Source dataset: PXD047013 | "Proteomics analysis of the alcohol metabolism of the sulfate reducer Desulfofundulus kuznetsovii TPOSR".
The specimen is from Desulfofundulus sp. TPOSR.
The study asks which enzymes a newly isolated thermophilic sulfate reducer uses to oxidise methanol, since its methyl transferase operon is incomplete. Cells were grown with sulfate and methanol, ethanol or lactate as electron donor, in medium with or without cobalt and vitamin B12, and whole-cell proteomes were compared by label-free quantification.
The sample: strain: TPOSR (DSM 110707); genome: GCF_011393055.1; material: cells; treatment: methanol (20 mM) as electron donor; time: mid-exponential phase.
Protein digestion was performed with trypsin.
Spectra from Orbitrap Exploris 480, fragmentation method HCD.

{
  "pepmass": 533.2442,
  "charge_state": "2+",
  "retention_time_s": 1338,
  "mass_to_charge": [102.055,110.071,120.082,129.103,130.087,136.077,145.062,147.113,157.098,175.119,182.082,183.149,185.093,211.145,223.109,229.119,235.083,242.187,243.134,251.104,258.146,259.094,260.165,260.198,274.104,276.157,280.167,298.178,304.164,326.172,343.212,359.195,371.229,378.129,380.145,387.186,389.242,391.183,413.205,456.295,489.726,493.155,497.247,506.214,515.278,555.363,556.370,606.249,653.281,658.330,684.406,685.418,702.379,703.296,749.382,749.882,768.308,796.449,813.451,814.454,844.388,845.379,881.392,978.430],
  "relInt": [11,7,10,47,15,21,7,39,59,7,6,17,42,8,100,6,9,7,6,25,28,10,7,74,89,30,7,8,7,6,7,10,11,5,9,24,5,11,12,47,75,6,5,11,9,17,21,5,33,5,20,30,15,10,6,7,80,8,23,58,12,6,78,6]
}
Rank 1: SPLDFDDEK
Certainty: near certain, 99%
PTMs: none
Monoisotopic mass: 1064.4662 Da
Precursor error: +7.2 ppm
Matched intensity: 44%
Bond coverage: 8 of 8
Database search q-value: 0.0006
Fragment annotation: E immonium = 102.055; F immonium = 120.082; y1-H2O+ = 129.103; y1-NH3+ = 130.087; y1+ = 147.113; a2+ = 157.098; b2+ = 185.093; y2-H2O+ = 258.146; y2+ = 276.157; b3-H2O+ = 280.167; b3+ = 298.178; internal PLD = 326.172; internal DFD = 378.129; y3+ = 391.183; b4+ = 413.205; y8++ = 489.726; internal DFDD = 493.155; y4+ = 506.214; y5+ = 653.281; internal PLDFDD = 703.296; y6+ = 768.308; y7+ = 881.392